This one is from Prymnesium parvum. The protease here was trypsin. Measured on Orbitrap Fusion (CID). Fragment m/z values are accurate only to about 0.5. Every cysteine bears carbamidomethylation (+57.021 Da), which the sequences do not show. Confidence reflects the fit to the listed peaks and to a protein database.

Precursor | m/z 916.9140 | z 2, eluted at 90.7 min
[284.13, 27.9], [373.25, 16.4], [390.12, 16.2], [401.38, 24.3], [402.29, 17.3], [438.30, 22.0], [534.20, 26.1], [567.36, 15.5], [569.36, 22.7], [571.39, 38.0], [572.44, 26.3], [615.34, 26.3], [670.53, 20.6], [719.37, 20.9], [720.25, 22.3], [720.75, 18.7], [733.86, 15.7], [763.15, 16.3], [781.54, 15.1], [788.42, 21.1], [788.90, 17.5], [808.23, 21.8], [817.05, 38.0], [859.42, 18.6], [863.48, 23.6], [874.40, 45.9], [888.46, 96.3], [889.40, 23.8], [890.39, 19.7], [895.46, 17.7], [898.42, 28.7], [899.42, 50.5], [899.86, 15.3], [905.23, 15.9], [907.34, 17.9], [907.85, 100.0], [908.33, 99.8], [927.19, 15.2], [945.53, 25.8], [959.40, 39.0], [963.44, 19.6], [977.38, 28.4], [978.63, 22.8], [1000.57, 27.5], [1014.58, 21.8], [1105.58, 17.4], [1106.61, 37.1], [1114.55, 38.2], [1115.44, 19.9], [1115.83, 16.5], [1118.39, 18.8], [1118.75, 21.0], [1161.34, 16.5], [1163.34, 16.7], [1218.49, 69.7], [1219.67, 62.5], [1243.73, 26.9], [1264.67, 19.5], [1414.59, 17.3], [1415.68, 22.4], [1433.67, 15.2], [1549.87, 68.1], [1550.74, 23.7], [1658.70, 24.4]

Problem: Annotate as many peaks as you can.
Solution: {"y4": 534.20, "y5": 720.25, "y7": 888.46, "y8": 959.40, "y10": 1161.34, "y11": 1218.49, "y14++": 781.54, "b4": 373.25, "b6": 615.34, "b9": 874.40, "b10": 945.53, "b14": 1414.59, "b16": 1658.70, "p-H2O++": 907.85, "y7 isotope": 889.40, "y11 isotope": 1219.67}

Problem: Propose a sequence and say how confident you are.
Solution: SALTELGSDAPAWDDER - firm, 99%

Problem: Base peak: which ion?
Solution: That's p-H2O++ at m/z 907.85, in other words the whole peptide after loss of water.